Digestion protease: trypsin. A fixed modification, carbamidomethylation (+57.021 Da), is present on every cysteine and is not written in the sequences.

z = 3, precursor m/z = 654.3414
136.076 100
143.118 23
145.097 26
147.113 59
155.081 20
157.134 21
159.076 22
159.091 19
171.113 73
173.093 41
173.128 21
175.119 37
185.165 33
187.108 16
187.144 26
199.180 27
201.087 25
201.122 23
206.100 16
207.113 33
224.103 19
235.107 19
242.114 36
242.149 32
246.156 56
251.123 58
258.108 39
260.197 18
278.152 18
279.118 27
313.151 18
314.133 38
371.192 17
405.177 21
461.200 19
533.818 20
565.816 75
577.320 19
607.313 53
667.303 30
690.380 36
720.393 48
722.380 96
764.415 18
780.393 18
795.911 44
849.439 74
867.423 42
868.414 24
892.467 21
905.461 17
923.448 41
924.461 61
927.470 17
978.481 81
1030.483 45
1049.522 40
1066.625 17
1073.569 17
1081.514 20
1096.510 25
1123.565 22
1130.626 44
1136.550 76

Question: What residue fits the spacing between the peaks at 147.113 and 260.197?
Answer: Here the gap is 113.084, a match for leucine or isoleucine (L/I) with its residue mass of 113.084.

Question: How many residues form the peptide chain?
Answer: A total of 18 residues.

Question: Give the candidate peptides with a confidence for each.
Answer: {"IGAEFPTDPKEQLM(ox)GAIK": "high, 99%"}

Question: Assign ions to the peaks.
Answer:
- 147.113: y1+
- 260.197: y2+
- 1130.626: y10+
- 565.816: y10++
- 722.380: y13++
- 795.911: y14++
- 924.461: y17++
- 171.113: b2+
- 242.149: b3+
- 371.192: b4+
- 1066.625: y10-CH4SO+
- 533.818: y10-CH4SO++
- 690.380: y13-CH4SO++
- 892.467: y17-CH4SO++
- 143.118: a2+
- 258.108: GAE internal
- 314.133: PTD internal
- 405.177: GAEF internal
- 461.200: FPTD internal

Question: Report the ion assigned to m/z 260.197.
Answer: The peak at m/z 260.197 belongs to y2+, i.e. the last 2 residues (IK), charge 1+.

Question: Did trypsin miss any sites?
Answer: 1, namely after K10.